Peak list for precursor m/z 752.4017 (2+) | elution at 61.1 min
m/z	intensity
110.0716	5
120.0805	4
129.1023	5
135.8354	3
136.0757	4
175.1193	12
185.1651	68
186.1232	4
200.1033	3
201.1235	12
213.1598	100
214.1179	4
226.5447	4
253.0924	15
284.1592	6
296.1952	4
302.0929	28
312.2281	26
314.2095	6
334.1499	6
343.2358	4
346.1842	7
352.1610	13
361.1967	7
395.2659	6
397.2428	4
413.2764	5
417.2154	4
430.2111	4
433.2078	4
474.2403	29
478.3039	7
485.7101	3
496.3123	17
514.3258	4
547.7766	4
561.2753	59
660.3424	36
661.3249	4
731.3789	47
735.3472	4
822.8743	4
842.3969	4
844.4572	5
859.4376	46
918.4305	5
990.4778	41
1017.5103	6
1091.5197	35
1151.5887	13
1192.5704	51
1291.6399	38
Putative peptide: VIVTTMQAVSGAGNR
Probability: 0.99
Modifications: none; Elemental formula: C62H110N20O21S; Explained intensity: 80%; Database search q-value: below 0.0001; Taxon: Liquorilactobacillus hordei
Explained peaks:
- 175.1193: y1
- 185.1651: a2
- 200.1033: int QA
- 201.1235: int VT
- 213.1598: b2
- 296.1952: int IVT-H2O
- 312.2281: b3
- 314.2095: int IVT
- 346.1842: y3
- 395.2659: b4-H2O
- 413.2764: b4
- 417.2154: y4
- 430.2111: int MQAV
- 433.2078: int VTTM
- 474.2403: y5
- 496.3123: b5-H2O
- 514.3258: b5
- 561.2753: y6
- 660.3424: y7
- 731.3789: y8
- 844.4572: b8
- 859.4376: y9
- 990.4778: y10
- 1091.5197: y11
- 1192.5704: y12
- 1291.6399: y13

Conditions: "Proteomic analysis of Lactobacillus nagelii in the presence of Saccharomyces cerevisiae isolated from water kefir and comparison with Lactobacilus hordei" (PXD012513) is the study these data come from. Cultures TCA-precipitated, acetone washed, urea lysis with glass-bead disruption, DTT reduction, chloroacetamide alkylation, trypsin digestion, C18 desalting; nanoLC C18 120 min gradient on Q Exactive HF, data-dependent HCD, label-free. Sample conditions: organism: Liquorilactobacillus hordei; strain: TMW 1.1822; material: whole culture cells; treatment: none (single culture); time: 10 hour; medium: water kefir medium. Proteins were cut into peptides with trypsin. Instrument: Q Exactive HF (fragmentation by HCD).